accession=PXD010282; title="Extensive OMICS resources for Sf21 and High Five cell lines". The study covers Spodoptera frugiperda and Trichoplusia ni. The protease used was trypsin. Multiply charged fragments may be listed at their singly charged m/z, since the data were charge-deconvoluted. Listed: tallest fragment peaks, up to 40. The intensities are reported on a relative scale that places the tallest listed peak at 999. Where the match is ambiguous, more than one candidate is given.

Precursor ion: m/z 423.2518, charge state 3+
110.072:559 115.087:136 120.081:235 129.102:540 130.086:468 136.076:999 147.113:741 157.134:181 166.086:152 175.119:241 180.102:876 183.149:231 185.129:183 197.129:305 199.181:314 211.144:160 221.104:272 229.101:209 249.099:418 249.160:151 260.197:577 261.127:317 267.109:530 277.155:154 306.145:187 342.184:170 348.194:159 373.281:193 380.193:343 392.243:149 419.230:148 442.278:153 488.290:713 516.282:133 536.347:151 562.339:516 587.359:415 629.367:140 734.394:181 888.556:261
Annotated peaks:
m/z 147.11: y1
m/z 260.20: y2
m/z 373.28: y3
m/z 536.35: y4
m/z 888.56: y8
m/z 380.19: b3
m/z 129.10: y1-H2O
m/z 130.09: y1-NH3
m/z 306.15: int AAY
m/z 348.19: int AYL
m/z 419.23: int LAAY
m/z 516.28: int PLAAY
m/z 629.37: int PLAAYL
m/z 110.07: imm(H)
m/z 136.08: imm(Y)
Suggested sequence: LEHPLAAYLIK [very strong]
Mods: none
Molecular formula: C61H98N14O15
Monoisotopic mass: 1266.7336 Da
Mass error: -0.0 ppm
Matched intensity: 43%
Bond coverage: 5 of 10